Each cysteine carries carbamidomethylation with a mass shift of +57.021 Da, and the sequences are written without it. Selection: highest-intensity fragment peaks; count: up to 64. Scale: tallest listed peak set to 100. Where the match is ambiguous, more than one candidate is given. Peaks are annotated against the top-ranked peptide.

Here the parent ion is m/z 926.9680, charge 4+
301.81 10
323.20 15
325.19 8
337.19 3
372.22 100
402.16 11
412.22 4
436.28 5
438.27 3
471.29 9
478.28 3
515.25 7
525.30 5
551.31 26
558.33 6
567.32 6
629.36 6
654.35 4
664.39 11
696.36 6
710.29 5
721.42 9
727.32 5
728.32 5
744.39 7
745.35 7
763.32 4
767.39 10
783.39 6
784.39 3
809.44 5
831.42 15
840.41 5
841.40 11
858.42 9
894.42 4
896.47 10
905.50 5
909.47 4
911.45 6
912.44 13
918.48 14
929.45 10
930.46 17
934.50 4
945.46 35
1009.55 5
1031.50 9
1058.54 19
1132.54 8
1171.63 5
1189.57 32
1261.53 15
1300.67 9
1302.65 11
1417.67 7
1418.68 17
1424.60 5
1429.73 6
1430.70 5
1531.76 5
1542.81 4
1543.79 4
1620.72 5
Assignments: y3 372.22; y4 471.29; y5 558.33; y6 629.36; y7 744.39; y8 831.42; y9 945.46; y10 1058.54; y11 1171.63; y12 1300.67; y13 1429.73; y14 1542.81; b4 402.16; b5 515.25; b7 745.35; b8 858.42; b9 929.45; b12 1261.53; b13 1424.60; b7-H2O 727.32; b7-NH3 728.32; b8-H2O 840.41; b8-NH3 841.40; b9-H2O 911.45; b9-NH3 912.44; b15-H2O 1620.72; int PNL 325.19; int ISPN 412.22; int PNLL 438.27; int PNLLE 567.32; int PNLLEE 696.36
Likeliest peptide: NTGEITELAGCDYLTISPNLLEELLNSDASVPQK
ID confidence: fairly high, 90%
Alternatives: none in contention
Monoisotopic mass: 3703.8139 Da
Mass error: +7.8 ppm
Matched intensity: 56%
Cleavages seen: 19 of 33
Species: Sordaria macrospora

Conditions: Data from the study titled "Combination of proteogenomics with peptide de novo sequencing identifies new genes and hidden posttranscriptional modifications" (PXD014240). The specimen is from Sordaria macrospora. Conditions of this sample: strain: R19027 (wild type); genotype: wild type; genome: PRJNA391581; material: mycelium; time: 7 days; medium: BMM liquid medium; method: trypsin digestion, pH 8. Enzymatic digestion was performed using trypsin.